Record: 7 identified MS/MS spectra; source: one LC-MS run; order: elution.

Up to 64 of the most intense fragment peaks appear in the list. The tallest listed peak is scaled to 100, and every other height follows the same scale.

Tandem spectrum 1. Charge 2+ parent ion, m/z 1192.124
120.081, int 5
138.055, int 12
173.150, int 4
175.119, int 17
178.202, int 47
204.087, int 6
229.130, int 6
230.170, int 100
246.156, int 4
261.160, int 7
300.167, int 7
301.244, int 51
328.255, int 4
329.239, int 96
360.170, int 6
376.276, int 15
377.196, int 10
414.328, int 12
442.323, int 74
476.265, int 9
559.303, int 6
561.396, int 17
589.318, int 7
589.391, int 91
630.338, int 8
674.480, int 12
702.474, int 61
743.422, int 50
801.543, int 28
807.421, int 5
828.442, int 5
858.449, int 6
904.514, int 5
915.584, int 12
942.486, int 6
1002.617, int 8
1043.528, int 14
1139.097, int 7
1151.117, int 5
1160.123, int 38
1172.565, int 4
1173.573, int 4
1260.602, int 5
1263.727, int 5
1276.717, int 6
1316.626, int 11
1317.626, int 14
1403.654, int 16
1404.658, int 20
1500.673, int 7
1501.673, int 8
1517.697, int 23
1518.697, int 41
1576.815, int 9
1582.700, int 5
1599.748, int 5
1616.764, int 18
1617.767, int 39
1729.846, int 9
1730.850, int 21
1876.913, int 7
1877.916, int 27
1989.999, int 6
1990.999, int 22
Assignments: 175.12 y1 +R, 246.16 y2 +A, 377.20 y3 +M, 476.27 y4 +V, 807.42 y7 +LAM[Oxidation], 329.24 b1 +[TMT6plex]-V, 442.32 b2 +I, 589.39 b3 +F, 702.47 b4 +L, 801.54 b5 +V, 915.58 b6 +N, 1002.62 b7 +S, 229.13 y2-NH3, 360.17 y3-NH3, 559.30 y5-CH4SO, 630.34 y6-CH4SO, 743.42 y7-CH4SO, 858.45 y8-CH4SO, 1043.53 y10-CH4SO, 1172.57 y11-CH4SO, 1316.63 y13-CH4SO, 1403.65 y14-CH4SO, 1517.70 y15-CH4SO, 1616.76 y16-CH4SO, 1729.85 y17-CH4SO, 1876.91 y18-CH4SO, 1990.00 y19-CH4SO, 301.24 a1, 414.33 a2, 561.40 a3, 674.48 a4, 261.16 int(IF), 120.08 imm(F), 230.17 intact tag, 1173.57 y11-CH4SO 13C, 1317.63 y13-CH4SO 13C, 1404.66 y14-CH4SO 13C, 1518.70 y15-CH4SO 13C, 1617.77 y16-CH4SO 13C, 1730.85 y17-CH4SO 13C, 1877.92 y18-CH4SO 13C, 1991.00 y19-CH4SO 13C
Best hit: [TMT6plex]-VIFLVNSGSEANDLAM[Oxidation]VMAR with an M+1 precursor
ID confidence: 98%
Molecular formula: C100[13C]4H173N26[15N]O32S2; Explained intensity: 82%; Backbone bonds with an ion: 12 of 19; From protein: Alanine--glyoxylate aminotransferase 2, mitochondrial (Agxt2, Q3UEG6); Protein positions: 162-181

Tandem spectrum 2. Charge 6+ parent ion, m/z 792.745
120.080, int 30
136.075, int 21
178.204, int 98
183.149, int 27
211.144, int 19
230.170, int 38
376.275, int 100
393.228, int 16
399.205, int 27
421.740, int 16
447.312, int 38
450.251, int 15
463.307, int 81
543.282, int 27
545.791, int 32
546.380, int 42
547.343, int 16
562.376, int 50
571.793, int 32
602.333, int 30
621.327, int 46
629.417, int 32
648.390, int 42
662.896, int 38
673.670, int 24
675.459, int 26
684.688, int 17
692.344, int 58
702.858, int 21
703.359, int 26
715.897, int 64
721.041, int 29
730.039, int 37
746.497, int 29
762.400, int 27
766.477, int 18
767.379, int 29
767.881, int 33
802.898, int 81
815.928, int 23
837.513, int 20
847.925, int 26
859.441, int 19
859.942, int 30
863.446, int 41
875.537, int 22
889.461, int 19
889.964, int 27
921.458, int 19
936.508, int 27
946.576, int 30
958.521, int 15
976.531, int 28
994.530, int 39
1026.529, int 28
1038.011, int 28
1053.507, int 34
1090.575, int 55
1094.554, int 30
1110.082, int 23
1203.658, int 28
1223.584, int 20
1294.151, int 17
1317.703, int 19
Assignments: 376.28 y1 +K[TMT6plex], 447.31 y2 +A, 546.38 y3 +V, 847.93 y13^2, 921.46 y14^2 +F, 1026.53 y16^2 +PL, 684.69 y16^3, 547.34 b3 +[TMT6plex]-AFV, 648.39 b4 +T, 393.23 b5^2 +H, 421.74 b6^2 +G, 450.25 b7^2 +G, 543.28 b9^2 +AN[Deamidated], 571.79 b10^2 +G, 621.33 b11^2 +V, 702.86 b12^2 +Y, 767.38 b13^2 +E, 802.90 b14^2 +A, 859.44 b15^2 +I, 1038.01 b18^2 +YHG, 692.34 b18^3, 1094.55 b19^2 +I, 730.04 b19^3, 629.42 y4-CH4SO, 766.48 y5-CH4SO, 837.51 y6-CH4SO, 815.93 y13-CH4SO^2, 889.46 y14-CH4SO^2, 994.53 y16-CH4SO^2, 183.15 int(IP-CO), 211.14 int(IP), 399.21 int(GIPM), 120.08 imm(F), 136.08 imm(Y), 230.17 intact tag, 703.36 b12^2 13C, 767.88 b13^2 13C, 859.94 b15^2 13C, 889.96 y14-CH4SO^2 13C
Best hit: [TMT6plex]-AFVTHGGAN[Deamidated]GVYEAIYHGIPMIGIPLFGEQHDNIAHM[Oxidation]VAK[TMT6plex] with an M+1 precursor
ID confidence: 90%
Molecular formula: C211[13C]8H331N53[15N]2O59S2; Explained intensity: 58%; Backbone bonds with an ion: 20 of 39

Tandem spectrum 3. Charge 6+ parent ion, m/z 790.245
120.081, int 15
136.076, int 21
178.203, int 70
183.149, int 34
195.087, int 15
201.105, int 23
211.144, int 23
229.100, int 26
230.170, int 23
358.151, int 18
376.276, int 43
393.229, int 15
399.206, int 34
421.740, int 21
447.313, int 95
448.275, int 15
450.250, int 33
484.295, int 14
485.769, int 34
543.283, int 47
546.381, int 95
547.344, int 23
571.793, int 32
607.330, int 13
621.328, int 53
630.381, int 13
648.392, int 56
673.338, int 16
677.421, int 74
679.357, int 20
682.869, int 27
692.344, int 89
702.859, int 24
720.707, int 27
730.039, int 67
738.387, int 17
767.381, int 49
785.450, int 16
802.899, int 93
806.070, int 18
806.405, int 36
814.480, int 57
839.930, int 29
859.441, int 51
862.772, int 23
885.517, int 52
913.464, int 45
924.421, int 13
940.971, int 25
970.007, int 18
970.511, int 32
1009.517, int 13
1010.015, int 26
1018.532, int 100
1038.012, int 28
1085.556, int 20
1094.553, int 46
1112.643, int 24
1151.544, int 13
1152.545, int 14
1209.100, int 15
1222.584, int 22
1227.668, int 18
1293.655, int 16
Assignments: 376.28 y1 +K[TMT6plex], 447.31 y2 +A, 546.38 y3 +V, 677.42 y4 +M, 814.48 y5 +H, 885.52 y6 +A, 1112.64 y8 +NI, 1227.67 y9 +D, 682.87 y10^2 +H, 839.93 y13^2 +GEQ, 913.46 y14^2 +F, 970.01 y15^2 +L, 1018.53 y16^2 +P, 679.36 y16^3, 448.28 b2 +[TMT6plex]-AF, 547.34 b3 +V, 648.39 b4 +T, 785.45 b5 +H, 393.23 b5^2, 421.74 b6^2 +G, 450.25 b7^2 +G, 485.77 b8^2 +A, 1085.56 b9 +N[Deamidated], 543.28 b9^2, 571.79 b10^2 +G, 621.33 b11^2 +V, 702.86 b12^2 +Y, 767.38 b13^2 +E, 802.90 b14^2 +A, 859.44 b15^2 +I, 940.97 b16^2 +Y, 673.34 b17^3 +H, 1038.01 b18^2 +G, 692.34 b18^3, 1094.55 b19^2 +I, 730.04 b19^3, 806.07 b21^3 +PM, 1293.66 b23^2 +IG, 862.77 b23^3, 970.51 b26^3 +IPL, 738.39 y11-NH3^2, 1010.02 y16-NH3^2, 630.38 b4-H2O, 183.15 int(IP-CO), 195.09 int(HG), 201.11 int(PM-CO), 211.14 int(IP), 229.10 int(PM), 358.15 int(YHG), 399.21 int(GIPM), 120.08 imm(F), 136.08 imm(Y), 230.17 intact tag, 806.41 b21^3 13C
Best hit: [TMT6plex]-AFVTHGGAN[Deamidated]GVYEAIYHGIPMIGIPLFGEQHDNIAHMVAK[TMT6plex] with an M+2 precursor
ID confidence: 90%
Molecular formula: C211[13C]8H331N53[15N]2O58S2; Explained intensity: 90%; Backbone bonds with an ion: 33 of 39

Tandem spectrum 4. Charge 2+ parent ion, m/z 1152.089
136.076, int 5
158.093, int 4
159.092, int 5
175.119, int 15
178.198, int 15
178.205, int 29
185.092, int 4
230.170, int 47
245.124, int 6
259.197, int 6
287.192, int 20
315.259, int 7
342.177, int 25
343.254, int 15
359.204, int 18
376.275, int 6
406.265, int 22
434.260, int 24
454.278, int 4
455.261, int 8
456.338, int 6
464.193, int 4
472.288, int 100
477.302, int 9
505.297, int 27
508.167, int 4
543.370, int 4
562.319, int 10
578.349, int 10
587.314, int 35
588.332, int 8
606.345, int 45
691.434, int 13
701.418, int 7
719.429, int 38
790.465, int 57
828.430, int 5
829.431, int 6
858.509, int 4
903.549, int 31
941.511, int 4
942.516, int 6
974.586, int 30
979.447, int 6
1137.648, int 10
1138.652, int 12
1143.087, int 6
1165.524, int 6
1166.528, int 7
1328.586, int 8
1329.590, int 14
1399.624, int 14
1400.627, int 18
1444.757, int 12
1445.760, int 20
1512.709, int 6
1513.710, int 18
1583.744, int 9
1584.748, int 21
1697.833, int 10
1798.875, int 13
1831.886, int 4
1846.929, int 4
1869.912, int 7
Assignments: 175.12 y1 +R, 359.20 y3 +PS, 472.29 y4 +L, 587.31 y5 +D, 979.45 y8 +NYD, 1165.52 y9 +W, 1328.59 y10 +Y, 1399.62 y11 +A, 1512.71 y12 +L, 1583.74 y13 +A, 287.19 b1 +[TMT6plex]-G, 434.26 b2 +F, 505.30 b3 +A, 606.35 b4 +T, 719.43 b5 +L, 790.47 b6 +A, 903.55 b7 +L, 974.59 b8 +A, 1137.65 b9 +Y, 158.09 y1-NH3, 245.12 y2-NH3, 342.18 y3-NH3, 454.28 y4-H2O, 455.26 y4-NH3, 588.33 b4-H2O, 701.42 b5-H2O, 259.20 a1, 406.27 a2, 477.30 a3, 578.35 a4, 691.43 a5, 185.09 int(PS), 464.19 int(YWN), 508.17 int(NYDD), 136.08 imm(Y), 159.09 imm(W), 230.17 intact tag, 1138.65 b9 13C, 1166.53 y9 13C, 1329.59 y10 13C, 1400.63 y11 13C, 1513.71 y12 13C, 1584.75 y13 13C
Best hit: [TMT6plex]-GFATLALAYWNYDDLPSR with an M+1 precursor
ID confidence: 99%
Molecular formula: C105[13C]4H157N24[15N]O30; Explained intensity: 80%; Backbone bonds with an ion: 14 of 17; From protein: Bile acid-CoA:amino acid N-acyltransferase (Baat, Q91X34); Protein positions: 185-202

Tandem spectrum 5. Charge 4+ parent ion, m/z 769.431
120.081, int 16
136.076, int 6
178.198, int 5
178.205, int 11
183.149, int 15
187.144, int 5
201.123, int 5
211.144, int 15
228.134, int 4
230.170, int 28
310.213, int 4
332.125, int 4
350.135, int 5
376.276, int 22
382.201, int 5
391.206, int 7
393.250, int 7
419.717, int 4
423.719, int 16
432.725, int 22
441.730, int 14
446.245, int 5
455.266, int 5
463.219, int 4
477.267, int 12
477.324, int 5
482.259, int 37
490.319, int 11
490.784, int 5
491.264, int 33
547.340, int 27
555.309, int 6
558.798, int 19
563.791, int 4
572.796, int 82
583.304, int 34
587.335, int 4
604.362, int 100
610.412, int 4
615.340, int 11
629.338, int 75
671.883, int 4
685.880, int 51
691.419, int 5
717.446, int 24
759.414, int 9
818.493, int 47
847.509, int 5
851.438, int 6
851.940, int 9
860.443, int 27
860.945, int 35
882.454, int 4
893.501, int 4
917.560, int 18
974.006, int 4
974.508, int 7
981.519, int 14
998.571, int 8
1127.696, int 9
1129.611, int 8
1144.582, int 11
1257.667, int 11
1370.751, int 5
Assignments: 376.28 y1 +K[TMT6plex], 490.32 y2 +N, 547.34 y3 +G, 604.36 y4 +G, 717.45 y5 +L, 818.49 y6 +T, 917.56 y7 +V, 1127.70 y9 +PL, 446.25 b2 +[TMT6plex]-ES, 583.30 b3 +H, 391.21 b5^2 +PT, 882.45 b6 +T, 441.73 b6^2, 981.52 b7 +V, 491.26 b7^2, 1144.58 b8 +Y, 572.80 b8^2, 1257.67 b9 +L, 629.34 b9^2, 1370.75 b10 +L, 685.88 b10^2, 759.41 b11^2 +F, 860.44 b13^2 +SD, 974.01 b15^2 +LN, 587.34 y4-NH3, 382.20 b5-H2O^2, 432.73 b6-H2O^2, 482.26 b7-H2O^2, 563.79 b8-H2O^2, 851.44 b13-H2O^2, 555.31 a3, 183.15 int(PL-CO), 201.12 int(TV), 211.14 int(PL), 228.13 int(LN), 310.21 int(PLV), 332.13 int(FSD-H2O), 350.14 int(FSD), 463.22 int(LFSD), 120.08 imm(F), 136.08 imm(Y), 230.17 intact tag, 851.94 b13-H2O^2 13C, 860.95 b13^2 13C, 974.51 b15^2 13C
Best hit: [TMT6plex]-ESHPTTVYLLFSDLNPLVTLGGNK[TMT6plex] with an M+1 precursor
ID confidence: 99%
Molecular formula: C135[13C]8H227N31[15N]2O41; Explained intensity: 86%; Backbone bonds with an ion: 18 of 23; From protein: NAD-capped RNA hydrolase NUDT12 (Nudt12, Q9DCN1); Protein positions: 143-166

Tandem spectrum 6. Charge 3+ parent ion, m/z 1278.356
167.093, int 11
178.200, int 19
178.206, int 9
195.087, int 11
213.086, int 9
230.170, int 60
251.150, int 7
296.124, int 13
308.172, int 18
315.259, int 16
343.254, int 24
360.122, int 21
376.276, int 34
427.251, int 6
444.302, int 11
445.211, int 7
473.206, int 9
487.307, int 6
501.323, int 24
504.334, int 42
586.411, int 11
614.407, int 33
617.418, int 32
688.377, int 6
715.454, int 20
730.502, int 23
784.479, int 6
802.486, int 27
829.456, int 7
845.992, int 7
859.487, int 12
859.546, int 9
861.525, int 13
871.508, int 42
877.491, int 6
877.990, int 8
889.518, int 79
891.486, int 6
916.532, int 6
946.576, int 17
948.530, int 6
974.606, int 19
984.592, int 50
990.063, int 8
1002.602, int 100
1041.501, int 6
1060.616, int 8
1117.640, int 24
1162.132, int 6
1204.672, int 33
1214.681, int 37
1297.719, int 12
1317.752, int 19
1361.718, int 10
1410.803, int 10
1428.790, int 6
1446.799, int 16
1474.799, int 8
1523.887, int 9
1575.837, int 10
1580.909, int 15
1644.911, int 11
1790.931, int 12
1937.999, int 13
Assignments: 376.28 y1 +K[TMT6plex], 504.33 y2 +Q, 617.42 y3 +I, 730.50 y4 +L, 859.55 y5 +E, 946.58 y6 +S, 1060.62 y7 +N, 1117.64 y8 +G, 1204.67 y9 +S, 1317.75 y10 +L, 1446.80 y11 +E, 1575.84 y12 +E, 1790.93 y14 +SQ, 1938.00 y15 +F, 343.25 b1 +[TMT6plex]-L, 444.30 b2 +T, 501.32 b3 +G, 614.41 b4 +L, 715.45 b5 +T, 802.49 b6 +S, 889.52 b7 +S, 1002.60 b8 +I, 1214.68 b10 +PD, 1361.72 b11 +M[Oxidation], 1474.80 b12 +I, 1644.91 b14 +LG, 891.49 b15^2 +H, 487.31 y2-NH3, 1428.79 y11-H2O, 784.48 b6-H2O, 871.51 b7-H2O, 984.59 b8-H2O, 1297.72 b11-CH4SO, 1410.80 b12-CH4SO, 1523.89 b13-CH4SO, 1580.91 b14-CH4SO, 315.26 a1, 586.41 a4, 861.53 a7, 974.61 a8, 167.09 int(GH-CO), 195.09 int(GH), 213.09 int(PD), 251.15 int(HL), 308.17 int(LGH), 360.12 int(PDM[Oxidation]), 473.21 int(IPDM[Oxidation]), 230.17 intact tag
Best hit: [TMT6plex]-LTGLTSSIPDM[Oxidation]ILGHLFSQEELSGNSELIQK[TMT6plex] with an M+1 precursor
ID confidence: 99%
Molecular formula: C163[13C]8H281N39[15N]2O55S; Explained intensity: 89%; Backbone bonds with an ion: 27 of 30; From protein: Protein NDRG2 (Ndrg2, Q9QYG0); Protein positions: 186-216

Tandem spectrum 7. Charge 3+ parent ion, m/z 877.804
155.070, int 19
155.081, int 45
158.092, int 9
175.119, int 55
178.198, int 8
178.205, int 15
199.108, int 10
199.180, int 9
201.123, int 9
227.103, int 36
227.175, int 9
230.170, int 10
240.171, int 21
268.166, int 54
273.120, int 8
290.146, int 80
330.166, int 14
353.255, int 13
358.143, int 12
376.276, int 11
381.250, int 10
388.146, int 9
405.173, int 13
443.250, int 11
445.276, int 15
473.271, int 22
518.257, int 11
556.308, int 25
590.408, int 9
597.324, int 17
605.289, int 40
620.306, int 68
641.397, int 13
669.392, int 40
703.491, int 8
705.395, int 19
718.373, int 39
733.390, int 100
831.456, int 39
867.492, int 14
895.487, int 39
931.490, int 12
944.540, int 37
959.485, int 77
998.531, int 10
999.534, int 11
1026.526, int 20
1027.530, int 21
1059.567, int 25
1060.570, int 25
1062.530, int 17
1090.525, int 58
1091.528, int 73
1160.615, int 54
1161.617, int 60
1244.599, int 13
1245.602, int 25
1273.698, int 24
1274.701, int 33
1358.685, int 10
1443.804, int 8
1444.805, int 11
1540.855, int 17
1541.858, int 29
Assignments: 175.12 y1 +R, 290.15 y2 +D, 405.17 y3 +D, 518.26 y4 +L, 605.29 y5 +S, 718.37 y6 +L, 831.46 y7 +L, 944.54 y8 +I, 1059.57 y9 +D, 1160.62 y10 +T, 1273.70 y11 +I, 1443.80 y13 +GL, 1540.86 y14 +P, 473.27 b2 +[TMT6plex]-GW, 620.31 b3 +M[Oxidation], 733.39 b4 +L, 959.49 b6 +PE, 1090.53 b7 +M, 1244.60 b9 +PG, 158.09 y1-NH3, 273.12 y2-NH3, 388.15 y3-NH3, 556.31 b3-CH4SO, 669.39 b4-CH4SO, 895.49 b6-CH4SO, 1026.53 b7-CH4SO, 445.28 a2, 705.40 a4, 931.49 a6, 1062.53 a7, 155.08 int(PG), 199.11 int(PE-CO), 199.18 int(LI-CO), 201.12 int(LS), 227.10 int(PE), 227.18 int(LI), 268.17 int(PGL), 330.17 int(ITD), 358.14 int(PEM), 381.25 int(PGLI), 443.25 int(LITD), 597.32 int(PGLITD), 230.17 intact tag, 1027.53 b7-CH4SO 13C, 1060.57 y9 13C, 1091.53 b7 13C, 1161.62 y10 13C, 1245.60 b9 13C, 1274.70 y11 13C, 1444.81 y13 13C, 1541.86 y14 13C
Best hit: [TMT6plex]-GWM[Oxidation]LPEMPGLITDILLSLDDR with an M+1 precursor
ID confidence: 90%
Molecular formula: C115[13C]4H193N26[15N]O35S2; Explained intensity: 90%; Backbone bonds with an ion: 18 of 20

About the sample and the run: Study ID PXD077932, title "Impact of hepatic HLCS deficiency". The sample derives from Mus musculus. Study of how liver-specific loss of the biotin ligase Hlcs, which removes all biotin-dependent carboxylation, changes the liver proteome. Livers of 24 h fasted Hlcs floxed mice injected with eGFP (control) or iCre virus were pooled in one TMT 10-plex set and fractionated into 24 fractions. Sample details: run type: fraction series; material: liver; genotype: Hlcs floxed; time: 24 h fasted; tmt mix: eGFP-injected control and iCre-injected Hlcs liver knockout; fraction: 12. Digestion was done with trypsin. Mass spectrometer Orbitrap Fusion Lumos, fragmentation HCD.